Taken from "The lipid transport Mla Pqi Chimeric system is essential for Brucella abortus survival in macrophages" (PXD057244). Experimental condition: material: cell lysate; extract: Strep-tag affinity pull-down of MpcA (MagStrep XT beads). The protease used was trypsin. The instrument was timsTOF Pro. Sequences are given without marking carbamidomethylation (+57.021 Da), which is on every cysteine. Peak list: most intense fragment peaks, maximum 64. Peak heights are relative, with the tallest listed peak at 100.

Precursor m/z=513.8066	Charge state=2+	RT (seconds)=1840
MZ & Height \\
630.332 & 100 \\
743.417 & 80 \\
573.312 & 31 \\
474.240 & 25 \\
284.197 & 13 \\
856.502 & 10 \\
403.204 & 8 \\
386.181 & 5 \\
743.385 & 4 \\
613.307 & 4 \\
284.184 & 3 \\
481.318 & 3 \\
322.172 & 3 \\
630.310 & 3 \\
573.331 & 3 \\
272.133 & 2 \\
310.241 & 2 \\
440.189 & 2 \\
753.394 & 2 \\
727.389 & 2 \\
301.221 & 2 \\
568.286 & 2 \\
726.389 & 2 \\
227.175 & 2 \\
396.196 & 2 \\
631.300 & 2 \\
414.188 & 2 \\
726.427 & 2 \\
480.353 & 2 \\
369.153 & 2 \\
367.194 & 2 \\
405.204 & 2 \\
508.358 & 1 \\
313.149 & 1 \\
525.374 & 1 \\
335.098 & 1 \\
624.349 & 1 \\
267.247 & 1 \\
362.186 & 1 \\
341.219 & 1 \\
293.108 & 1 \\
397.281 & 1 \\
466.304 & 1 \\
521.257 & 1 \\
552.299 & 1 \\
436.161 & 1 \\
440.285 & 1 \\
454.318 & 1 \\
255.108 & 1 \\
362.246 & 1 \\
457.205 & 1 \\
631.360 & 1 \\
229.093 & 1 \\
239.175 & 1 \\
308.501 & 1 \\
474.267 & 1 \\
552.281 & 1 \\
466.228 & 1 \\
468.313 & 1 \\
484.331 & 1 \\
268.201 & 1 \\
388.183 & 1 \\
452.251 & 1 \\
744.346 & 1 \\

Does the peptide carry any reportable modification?
No, none to report.

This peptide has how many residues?
The peptide is 10 residues long.

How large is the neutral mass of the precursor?
(m/z − 1.00728) × 2 = 1025.599 Da.

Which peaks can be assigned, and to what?
| m/z | ion |
|---|---|
| 403.204 | y3 +NNR |
| 474.240 | y4 +A |
| 573.312 | y5 +V |
| 630.332 | y6 +G |
| 743.417 | y7 +L |
| 856.502 | y8 +I |
| 284.197 | b3 +GLI |
| 397.281 | b4 +L |
| 272.133 | y2-17 |
| 386.181 | y3-17 |
| 613.307 | y6-17 |
| 726.389 | y7-17 |
| 227.175 | internal-LI |
| 229.093 | internal-NN |
| 341.219 | internal-LGVA |

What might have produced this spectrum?
GLILGVANNR [99%]

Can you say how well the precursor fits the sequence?
Compared with the calculated m/z (513.8064), the error amounts to +0.5 ppm.

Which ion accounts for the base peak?
Identity of m/z 630.332: y6 - the last 6 residues (GVANNR), charge 1+.

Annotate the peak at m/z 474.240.
The annotation at m/z 474.240 is y4, which stands for the last 4 residues (ANNR), charge 1+.